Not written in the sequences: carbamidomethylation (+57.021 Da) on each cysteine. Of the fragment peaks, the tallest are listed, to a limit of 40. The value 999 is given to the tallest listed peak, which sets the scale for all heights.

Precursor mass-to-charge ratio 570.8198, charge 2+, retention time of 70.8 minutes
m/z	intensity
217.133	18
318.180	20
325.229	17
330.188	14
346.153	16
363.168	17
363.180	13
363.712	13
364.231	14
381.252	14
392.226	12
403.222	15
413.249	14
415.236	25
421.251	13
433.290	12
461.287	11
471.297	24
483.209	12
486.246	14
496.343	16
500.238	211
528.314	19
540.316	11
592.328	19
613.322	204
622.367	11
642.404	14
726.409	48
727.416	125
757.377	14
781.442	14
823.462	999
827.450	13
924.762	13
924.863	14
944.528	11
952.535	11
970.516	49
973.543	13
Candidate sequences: {"VAFVKFMNGK": "likely, 65%"}
Fragment matches:
| m/z | ion |
|---|---|
| 318.180 | b3 |
| 403.222 | b7-H2O++ |
| 528.314 | b5-NH3 |
| 823.462 | b7 |
| 970.516 | y8 |

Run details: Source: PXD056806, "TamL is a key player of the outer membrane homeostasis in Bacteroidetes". The origin of the sample is Flavobacterium johnsoniae. Recorded for this sample: medium: CYE medium. enzyme=trypsin. The data come from timsTOF Pro.